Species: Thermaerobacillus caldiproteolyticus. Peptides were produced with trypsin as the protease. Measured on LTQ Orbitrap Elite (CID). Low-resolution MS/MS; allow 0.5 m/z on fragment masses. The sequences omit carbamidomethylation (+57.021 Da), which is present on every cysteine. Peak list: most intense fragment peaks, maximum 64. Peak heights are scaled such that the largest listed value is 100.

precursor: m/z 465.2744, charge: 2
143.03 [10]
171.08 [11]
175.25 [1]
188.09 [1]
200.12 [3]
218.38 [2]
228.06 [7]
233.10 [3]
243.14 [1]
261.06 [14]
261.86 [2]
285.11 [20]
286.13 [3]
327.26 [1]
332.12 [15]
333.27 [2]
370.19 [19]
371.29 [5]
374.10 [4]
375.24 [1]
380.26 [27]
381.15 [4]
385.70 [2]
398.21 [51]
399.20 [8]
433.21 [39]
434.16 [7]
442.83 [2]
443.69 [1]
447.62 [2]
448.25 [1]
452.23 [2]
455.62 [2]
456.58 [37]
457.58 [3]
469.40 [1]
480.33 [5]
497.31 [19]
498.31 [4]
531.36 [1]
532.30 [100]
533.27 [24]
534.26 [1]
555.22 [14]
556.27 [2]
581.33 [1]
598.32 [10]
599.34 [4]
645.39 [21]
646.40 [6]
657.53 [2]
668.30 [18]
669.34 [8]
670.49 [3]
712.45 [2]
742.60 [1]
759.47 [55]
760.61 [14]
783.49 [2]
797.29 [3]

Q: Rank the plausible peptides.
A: GINIVTNAK
Reliability: confident, 99%

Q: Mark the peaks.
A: 332.12: y3, 433.21: y4, 532.30: y5, 645.39: y6, 759.47: y7, 171.08: b2, 285.11: b3, 398.21: b4, 497.31: b5, 598.32: b6, 712.45: b7, 200.12: y2-H2O, 480.33: b5-NH3, 143.03: a2, 370.19: a4, 380.26: y7^2 or b4-H2O, 456.58: prec-H2O^2, 399.20: b4 13C, 434.16: y4 13C, 498.31: b5 13C, 533.27: y5 13C, 599.34: b6 13C, 646.40: y6 13C, 760.61: y7 13C

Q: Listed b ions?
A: b2, b3, b4, b5, b6 and b7.